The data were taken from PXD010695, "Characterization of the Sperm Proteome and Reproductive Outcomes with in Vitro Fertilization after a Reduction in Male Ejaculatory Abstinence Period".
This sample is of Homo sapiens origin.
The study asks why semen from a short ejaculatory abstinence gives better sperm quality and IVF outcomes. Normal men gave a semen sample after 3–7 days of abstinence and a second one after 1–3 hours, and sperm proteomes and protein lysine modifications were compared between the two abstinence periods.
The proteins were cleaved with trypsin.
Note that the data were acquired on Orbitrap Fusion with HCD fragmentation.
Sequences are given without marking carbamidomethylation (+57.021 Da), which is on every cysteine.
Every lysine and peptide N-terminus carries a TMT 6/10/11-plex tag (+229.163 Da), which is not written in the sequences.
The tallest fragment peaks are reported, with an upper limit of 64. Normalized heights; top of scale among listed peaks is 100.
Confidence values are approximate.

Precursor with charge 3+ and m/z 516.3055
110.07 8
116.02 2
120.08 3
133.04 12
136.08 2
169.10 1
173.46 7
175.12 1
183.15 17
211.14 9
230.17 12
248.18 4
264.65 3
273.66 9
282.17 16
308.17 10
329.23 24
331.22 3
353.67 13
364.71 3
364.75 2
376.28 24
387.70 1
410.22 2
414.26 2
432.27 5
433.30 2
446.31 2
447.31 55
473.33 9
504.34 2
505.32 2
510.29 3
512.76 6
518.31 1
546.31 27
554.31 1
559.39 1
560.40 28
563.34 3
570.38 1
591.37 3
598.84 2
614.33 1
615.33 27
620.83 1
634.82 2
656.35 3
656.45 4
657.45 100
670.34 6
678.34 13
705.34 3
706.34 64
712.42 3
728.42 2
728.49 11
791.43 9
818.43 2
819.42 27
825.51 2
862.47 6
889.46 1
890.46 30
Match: TTNCLAPLAK, 99%
Modifications: only the fixed ones
Calculated mass: 1545.8954 Da
Intensity explained: 73%
Backbone bonds with an ion: 9 of 9
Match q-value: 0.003
Neutral mass: 1545.895 Da
Specificity: one end was not made by the enzyme
Labelled peaks: y4 at 657.45, b4 at 706.34, y2 at 447.31, b6 at 890.46, y3 at 560.40, b3 at 546.31, b5 at 819.42, y1 at 376.28, y4++ at 329.23, PL-CO internal at 183.15, a4 at 678.34, tag ion at 230.17, Imm-C(cam) at 133.04, y5 at 728.49, PL internal at 211.14, a5 at 791.43, a6 at 862.47, b2 at 432.27, b1 at 331.22, b2-H2O at 414.26, y5++ at 364.75, a3 at 518.31, AP internal at 169.10